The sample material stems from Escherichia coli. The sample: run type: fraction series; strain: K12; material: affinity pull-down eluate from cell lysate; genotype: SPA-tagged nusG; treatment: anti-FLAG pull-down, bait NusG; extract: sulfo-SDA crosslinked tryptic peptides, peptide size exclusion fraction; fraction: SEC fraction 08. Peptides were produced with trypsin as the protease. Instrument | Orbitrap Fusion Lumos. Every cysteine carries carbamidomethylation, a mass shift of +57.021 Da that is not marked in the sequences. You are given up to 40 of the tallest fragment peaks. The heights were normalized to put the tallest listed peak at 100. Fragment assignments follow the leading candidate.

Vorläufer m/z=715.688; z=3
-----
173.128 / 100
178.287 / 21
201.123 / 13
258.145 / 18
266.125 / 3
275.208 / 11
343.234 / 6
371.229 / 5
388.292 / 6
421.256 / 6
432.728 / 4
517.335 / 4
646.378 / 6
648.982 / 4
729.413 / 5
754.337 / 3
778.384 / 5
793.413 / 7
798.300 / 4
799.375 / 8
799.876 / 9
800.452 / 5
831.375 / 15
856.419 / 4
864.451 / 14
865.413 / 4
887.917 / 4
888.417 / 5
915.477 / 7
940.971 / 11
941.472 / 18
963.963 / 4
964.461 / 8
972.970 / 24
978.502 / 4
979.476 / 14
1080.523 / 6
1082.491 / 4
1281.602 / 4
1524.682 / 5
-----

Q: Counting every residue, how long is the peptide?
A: Its length is 19 residues.

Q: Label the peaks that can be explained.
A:
  275.208 y2 +KK
  388.292 y3 +I
  517.335 y4 +E
  646.378 y5 +E
  793.413 y6 +M(+15.99)
  979.476 y8 +DA
  1080.523 y9 +T
  1524.682 y13
  831.375 y14²⁺ +H
  887.917 y15²⁺ +I
  972.970 y17²⁺ +GL
  648.982 y17³⁺
  201.123 b2 +SI
  258.145 b3 +G
  371.229 b4 +L
  864.451 b8
  432.728 b8²⁺
  978.502 b9 +N
  1281.602 b12 +STD
  729.413 y6-CH4SO
  800.452 y7-CH4SO
  915.477 y8-CH4SO
  754.337 y13-NH3²⁺
  799.375 y14-CH4SO²⁺
  940.971 y17-CH4SO²⁺
  963.963 y17-H2O²⁺
  964.461 y17-NH3²⁺
  173.128 a2
  343.234 a4
  266.125 internal HQ
  421.256 internal GLIH
  799.876 y14-CH4SO²⁺+i
  888.417 y15²⁺+i
  941.472 y17-CH4SO²⁺+i

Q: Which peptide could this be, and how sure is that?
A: SIGLIHQDNSTDAM(+15.99)EEIKK, near certain